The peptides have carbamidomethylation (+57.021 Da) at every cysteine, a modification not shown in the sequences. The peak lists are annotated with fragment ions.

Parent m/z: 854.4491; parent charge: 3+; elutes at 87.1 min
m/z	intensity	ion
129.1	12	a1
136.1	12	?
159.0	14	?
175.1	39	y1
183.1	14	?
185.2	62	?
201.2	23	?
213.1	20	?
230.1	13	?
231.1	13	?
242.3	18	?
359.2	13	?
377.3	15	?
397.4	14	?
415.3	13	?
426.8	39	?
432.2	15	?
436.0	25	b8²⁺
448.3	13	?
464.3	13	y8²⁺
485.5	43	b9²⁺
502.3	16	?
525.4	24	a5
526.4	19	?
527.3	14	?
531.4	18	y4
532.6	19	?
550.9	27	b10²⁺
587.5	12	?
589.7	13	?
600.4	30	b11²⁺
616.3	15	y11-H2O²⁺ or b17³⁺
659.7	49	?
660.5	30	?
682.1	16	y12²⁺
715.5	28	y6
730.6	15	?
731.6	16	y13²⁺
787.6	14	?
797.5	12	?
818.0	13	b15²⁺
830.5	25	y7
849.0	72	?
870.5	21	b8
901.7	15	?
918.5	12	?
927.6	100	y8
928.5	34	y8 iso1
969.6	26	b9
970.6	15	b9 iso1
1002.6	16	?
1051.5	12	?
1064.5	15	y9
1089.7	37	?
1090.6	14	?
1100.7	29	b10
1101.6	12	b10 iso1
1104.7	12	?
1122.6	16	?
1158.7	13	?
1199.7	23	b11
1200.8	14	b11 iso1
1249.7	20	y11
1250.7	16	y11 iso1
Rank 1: RGELPMSVVMVIANHPDLAEQVR
How sure: 98%
Modified residues: none
Elemental formula: C110H185N33O33S2
Calculated monoisotopic mass: 2560.3254 Da
Mass error: +0.0 ppm
Share of listed intensity explained: 47%
Bond coverage: 11 of 22
Taxon: Mycolicibacterium smegmatis
Observed mass: 2560.325 Da

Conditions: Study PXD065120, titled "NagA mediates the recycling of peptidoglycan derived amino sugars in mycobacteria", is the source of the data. The origin of the sample is Mycolicibacterium smegmatis. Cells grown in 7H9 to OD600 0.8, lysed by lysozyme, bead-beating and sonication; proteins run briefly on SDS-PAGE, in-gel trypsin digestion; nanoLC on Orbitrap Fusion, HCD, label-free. Conditions of this sample: material: whole cells; medium: Middlebrook 7H9; time: mid-exponential phase (OD600 0.8); genotype: wild type. Proteins were subjected to digestion with trypsin. Recorded on Orbitrap Fusion. Fragment masses are of low resolution, good to about 0.5 m/z.